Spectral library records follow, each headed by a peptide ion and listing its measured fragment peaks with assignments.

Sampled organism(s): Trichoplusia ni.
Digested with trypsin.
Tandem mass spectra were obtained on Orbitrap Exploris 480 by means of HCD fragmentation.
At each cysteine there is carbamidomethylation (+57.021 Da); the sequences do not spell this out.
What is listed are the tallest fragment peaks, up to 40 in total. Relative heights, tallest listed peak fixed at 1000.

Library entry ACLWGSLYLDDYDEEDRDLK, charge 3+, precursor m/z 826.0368
130.09 / 116 y1-NH3
136.08 / 299 imm(Y)
141.10 / 122
159.09 / 182 imm(W)
199.18 / 363
204.08 / 243 a2
215.05 / 234
227.18 / 241
230.08 / 138
232.08 / 1000 b2
239.12 / 211
240.14 / 143
254.15 / 401
260.20 / 260 y2
331.14 / 114 int WGS
345.16 / 276 b3
352.20 / 117
465.29 / 266
597.29 / 116
631.33 / 152
639.84 / 406
763.34 / 117 y12^2
823.46 / 164
844.88 / 159 y13^2
904.45 / 148 y7
939.48 / 127
973.44 / 165 y16^2
973.95 / 360 y16^2 13C
995.50 / 135
996.51 / 150
1019.47 / 149 y8
1066.48 / 153 y17^2
1066.99 / 294 y17^2 13C
1110.54 / 161
1182.53 / 216 y9
1186.48 / 118
1297.56 / 222 y10
1412.60 / 457 y11
1525.68 / 292 y12
1688.72 / 224 y13
Conf.: very strong, 99%

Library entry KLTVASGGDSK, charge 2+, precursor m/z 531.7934
128.89 / 76
129.10 / 1000 y1-H2O
130.72 / 81
147.11 / 111 y1
178.40 / 71
197.17 / 127
198.16 / 70
216.14 / 121 y2-H2O
224.18 / 82 b2-H2O
234.15 / 363 y2
242.19 / 96 b2
245.71 / 72
304.56 / 69
337.30 / 68
356.15 / 79
463.22 / 130 y5
550.25 / 234 y6
621.29 / 420 y7
714.99 / 78
720.36 / 153 y8
821.41 / 734 y9
829.45 / 146 b9
934.49 / 279 y10
Conf.: very strong, 99%